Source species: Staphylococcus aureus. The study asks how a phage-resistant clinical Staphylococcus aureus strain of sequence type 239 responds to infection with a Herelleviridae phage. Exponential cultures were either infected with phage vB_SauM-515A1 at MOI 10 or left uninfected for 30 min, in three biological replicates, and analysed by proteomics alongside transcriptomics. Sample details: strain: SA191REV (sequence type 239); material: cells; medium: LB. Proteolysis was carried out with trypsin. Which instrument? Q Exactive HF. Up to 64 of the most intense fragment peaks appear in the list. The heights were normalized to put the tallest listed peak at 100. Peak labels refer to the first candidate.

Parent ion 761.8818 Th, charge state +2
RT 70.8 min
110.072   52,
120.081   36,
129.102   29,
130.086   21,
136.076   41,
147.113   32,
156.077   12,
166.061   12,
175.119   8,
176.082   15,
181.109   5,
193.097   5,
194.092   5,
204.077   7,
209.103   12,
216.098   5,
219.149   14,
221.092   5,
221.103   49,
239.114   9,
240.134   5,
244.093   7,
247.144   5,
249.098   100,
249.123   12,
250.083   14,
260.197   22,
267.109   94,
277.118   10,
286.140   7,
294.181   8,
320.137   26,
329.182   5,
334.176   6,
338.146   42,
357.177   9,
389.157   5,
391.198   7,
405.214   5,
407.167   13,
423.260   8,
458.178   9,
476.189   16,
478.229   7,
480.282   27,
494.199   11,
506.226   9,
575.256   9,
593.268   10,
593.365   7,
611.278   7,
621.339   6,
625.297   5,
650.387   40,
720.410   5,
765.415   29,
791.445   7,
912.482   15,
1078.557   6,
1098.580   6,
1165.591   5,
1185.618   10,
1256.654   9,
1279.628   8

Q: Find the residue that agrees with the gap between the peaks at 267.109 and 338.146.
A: The spacing of 71.037 matches alanine (A), whose residue mass is 71.037.

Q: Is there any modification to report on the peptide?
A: Modified: yes (deamidation on N8).

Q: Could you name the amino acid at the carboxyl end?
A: Lysine, symbol K.

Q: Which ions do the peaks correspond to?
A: {"147.11": "y1 +K", "260.20": "y2 +I", "423.26": "y3 +Y", "480.28": "y4 +G", "593.37": "y5 +I", "650.39": "y6 +G", "765.42": "y7 +N[+0.9840]", "912.48": "y8 +F", "1098.58": "y10 +SV", "1185.62": "y11 +S", "1256.65": "y12 +A", "267.11": "b2 +EH", "338.15": "b3 +A", "611.28": "b6 +SSV", "129.10": "y1-H2O", "130.09": "y1-NH3", "249.10": "b2-H2O", "320.14": "b3-H2O", "407.17": "b4-H2O", "494.20": "b5-H2O", "593.27": "b6-H2O", "239.11": "a2", "181.11": "internal HA-CO", "193.10": "internal GY-CO", "209.10": "internal HA", "219.15": "internal VF-CO", "221.09": "internal GY", "247.14": "internal VF", "286.14": "internal N[+0.9840]GI", "334.18": "internal SVF", "391.20": "internal GIGY", "110.07": "immonium H", "120.08": "immonium F", "136.08": "immonium Y"}

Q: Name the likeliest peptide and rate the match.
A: EHASSVFN[+0.9840]GIGYIK
Certainty: high
Competing matches: -

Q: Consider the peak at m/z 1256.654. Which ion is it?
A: m/z 1256.654 represents y12, namely the last 12 residues (ASSVFNGIGYIK), charge 1+.

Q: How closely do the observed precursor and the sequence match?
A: Error +1.8 ppm vs. calculated m/z 761.8805.

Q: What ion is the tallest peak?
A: It is b2-H2O at m/z 249.098: the first 2 residues (EH), charge 1+ after loss of water.